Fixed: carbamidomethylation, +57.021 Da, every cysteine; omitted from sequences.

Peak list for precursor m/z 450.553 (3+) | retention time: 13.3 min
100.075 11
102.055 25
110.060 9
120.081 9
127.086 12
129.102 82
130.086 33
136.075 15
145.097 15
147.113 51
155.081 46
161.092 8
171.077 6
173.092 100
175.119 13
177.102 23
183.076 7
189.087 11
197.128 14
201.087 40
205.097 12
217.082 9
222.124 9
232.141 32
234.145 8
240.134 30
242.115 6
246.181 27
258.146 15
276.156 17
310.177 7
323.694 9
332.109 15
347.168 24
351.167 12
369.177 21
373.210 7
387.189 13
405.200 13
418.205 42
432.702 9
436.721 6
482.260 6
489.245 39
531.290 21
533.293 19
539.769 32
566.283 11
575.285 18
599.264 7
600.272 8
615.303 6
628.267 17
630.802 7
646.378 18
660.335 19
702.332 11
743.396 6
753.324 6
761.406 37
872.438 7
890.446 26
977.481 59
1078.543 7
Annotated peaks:
147.113,y1 +K
276.156,y2 +E
405.200,y3 +E
533.293,y4 +K
646.378,y5 +L
323.694,y5^2
761.406,y6 +D
890.446,y7 +E
977.481,y8 +S
489.245,y8^2
1078.543,y9 +T
539.769,y9^2
575.285,y10^2 +A
201.087,b2 +AE
129.102,y1-H2O
130.086,y1-NH3
258.146,y2-H2O
387.189,y3-H2O
743.396,y6-H2O
872.438,y7-H2O
436.721,y7-H2O^2
566.283,y10-H2O^2
630.802,y11-H2O^2
183.076,b2-H2O
173.092,a2
161.092,int TS-CO
171.077,int TS-H2O
189.087,int TS
217.082,int SE
332.109,int SED
102.055,E immonium
Best hit: AEATSEDLKEEK
ID confidence: near certain
Matched intensity: 59%
Bond coverage: 10 of 11
Neutral mass: 1348.637 Da

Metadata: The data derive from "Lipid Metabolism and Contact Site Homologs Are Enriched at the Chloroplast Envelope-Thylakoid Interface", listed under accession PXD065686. The sample under study is from Lathyrus oleraceus. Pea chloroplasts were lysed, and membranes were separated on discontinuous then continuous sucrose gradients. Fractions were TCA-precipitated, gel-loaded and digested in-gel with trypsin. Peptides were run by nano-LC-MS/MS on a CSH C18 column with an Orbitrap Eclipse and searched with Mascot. Experimental condition: material: chloroplast membrane fraction; extract: sucrose gradient membrane fraction, in-gel tryptic digest. Cleaved with trypsin. The mass spectrometer used for acquisition was Orbitrap Eclipse.